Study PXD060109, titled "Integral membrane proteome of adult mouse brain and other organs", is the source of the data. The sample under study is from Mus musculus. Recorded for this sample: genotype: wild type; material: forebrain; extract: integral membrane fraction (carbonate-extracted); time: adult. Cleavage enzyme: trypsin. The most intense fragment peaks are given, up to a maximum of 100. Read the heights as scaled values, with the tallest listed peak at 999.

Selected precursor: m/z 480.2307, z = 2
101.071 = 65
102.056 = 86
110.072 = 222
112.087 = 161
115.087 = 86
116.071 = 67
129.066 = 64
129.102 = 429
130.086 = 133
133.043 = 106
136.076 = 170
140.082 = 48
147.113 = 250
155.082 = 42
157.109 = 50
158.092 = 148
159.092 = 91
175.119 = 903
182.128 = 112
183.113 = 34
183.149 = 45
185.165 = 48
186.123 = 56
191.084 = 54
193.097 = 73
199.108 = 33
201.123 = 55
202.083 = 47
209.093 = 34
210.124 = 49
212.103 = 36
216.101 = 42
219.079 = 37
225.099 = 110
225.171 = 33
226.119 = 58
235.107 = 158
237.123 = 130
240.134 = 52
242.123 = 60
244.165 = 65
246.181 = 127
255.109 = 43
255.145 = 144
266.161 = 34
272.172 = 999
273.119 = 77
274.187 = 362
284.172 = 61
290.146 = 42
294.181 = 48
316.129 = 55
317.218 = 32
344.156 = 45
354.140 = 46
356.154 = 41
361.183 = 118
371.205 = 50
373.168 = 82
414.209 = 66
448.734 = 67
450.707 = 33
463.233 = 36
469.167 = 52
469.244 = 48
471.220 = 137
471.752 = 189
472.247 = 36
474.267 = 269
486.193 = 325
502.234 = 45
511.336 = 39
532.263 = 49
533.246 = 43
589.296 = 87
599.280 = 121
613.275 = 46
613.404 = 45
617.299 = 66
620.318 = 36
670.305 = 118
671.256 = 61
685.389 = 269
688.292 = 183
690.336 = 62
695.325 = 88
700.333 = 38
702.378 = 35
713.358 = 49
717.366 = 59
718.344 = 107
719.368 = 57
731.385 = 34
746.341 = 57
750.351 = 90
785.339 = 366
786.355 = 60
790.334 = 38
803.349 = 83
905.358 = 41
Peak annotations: 175.119 = y1+ +R; 290.146 = y2+ +D; 361.183 = y3+ +A; 474.267 = y4+ +I; 589.296 = y5+ +D; 718.344 = y6+ +E; 242.123 = b2+ +[+27.9949]-GR; 486.193 = b4+ +ED; 599.280 = b5+ +I; 670.305 = b6+ +A; 785.339 = b7+ +D; 157.109 = y1-H2O+; 158.092 = y1-NH3+; 273.119 = y2-NH3+; 344.156 = y3-NH3+; 700.333 = y6-H2O+; 225.099 = b2-NH3+; 354.140 = b3-NH3+; 469.167 = b4-NH3+; 471.220 = prec-H2O++; 102.056 = imm E; 112.087 = imm R-NH3
Top hit: [+27.9949]-GREDIADR (75%)
Neutral mass: 958.447 Da